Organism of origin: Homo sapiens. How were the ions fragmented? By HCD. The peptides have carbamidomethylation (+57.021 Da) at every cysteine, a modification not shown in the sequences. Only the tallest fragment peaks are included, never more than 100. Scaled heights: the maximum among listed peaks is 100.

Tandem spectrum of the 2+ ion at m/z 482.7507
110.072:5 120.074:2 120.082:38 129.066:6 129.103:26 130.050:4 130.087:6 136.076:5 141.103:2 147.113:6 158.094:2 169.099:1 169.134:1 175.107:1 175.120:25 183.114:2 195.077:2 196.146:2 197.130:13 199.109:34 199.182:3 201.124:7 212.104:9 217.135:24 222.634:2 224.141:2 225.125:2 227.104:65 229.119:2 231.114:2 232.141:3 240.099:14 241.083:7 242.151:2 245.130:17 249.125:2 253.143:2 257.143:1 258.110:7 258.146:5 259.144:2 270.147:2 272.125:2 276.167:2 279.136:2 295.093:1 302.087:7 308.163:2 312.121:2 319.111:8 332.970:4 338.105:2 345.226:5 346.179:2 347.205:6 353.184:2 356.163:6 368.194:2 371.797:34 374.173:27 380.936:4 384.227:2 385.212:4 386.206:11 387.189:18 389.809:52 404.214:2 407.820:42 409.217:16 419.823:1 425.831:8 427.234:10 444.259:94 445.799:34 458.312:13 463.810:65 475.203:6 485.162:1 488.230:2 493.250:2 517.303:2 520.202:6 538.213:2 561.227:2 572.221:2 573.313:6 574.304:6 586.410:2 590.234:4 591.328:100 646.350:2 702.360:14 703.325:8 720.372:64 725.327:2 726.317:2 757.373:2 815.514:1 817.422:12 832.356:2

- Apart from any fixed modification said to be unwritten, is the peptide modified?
  No modification to report.

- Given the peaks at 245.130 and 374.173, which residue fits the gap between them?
  The gap equals 129.043 and corresponds to glutamate (E), which has a residue mass of 129.043.

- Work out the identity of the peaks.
  175.120 [y1+ +R], 276.167 [y2+ +T], 347.205 [y3+ +A], 444.259 [y4+ +P], 222.634 [y4++], 591.328 [y5+ +F], 720.372 [y6+ +E], 817.422 [y7+ +P], 409.217 [y7++], 245.130 [b2+ +FP], 374.173 [b3+ +E], 158.094 [y1-NH3+], 259.144 [y2-NH3+], 427.234 [y4-NH3+], 573.313 [y5-H2O+], 574.304 [y5-NH3+], 702.360 [y6-H2O+], 356.163 [b3-H2O+], 217.135 [a2+], 346.179 [a3+], 141.103 [internal PA-CO], 169.099 [internal PA], 199.109 [internal PE-CO], 227.104 [internal PE], 270.147 [internal PAT], 120.082 [F immonium]

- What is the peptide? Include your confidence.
  FPEFPATR
Conf.: 99%
Other possibilities: n/a

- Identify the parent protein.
  Coiled-coil domain-containing protein 50 (CCDC50, Q8IVM0), residues 131 to 138.

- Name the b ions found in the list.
  b2 and b3.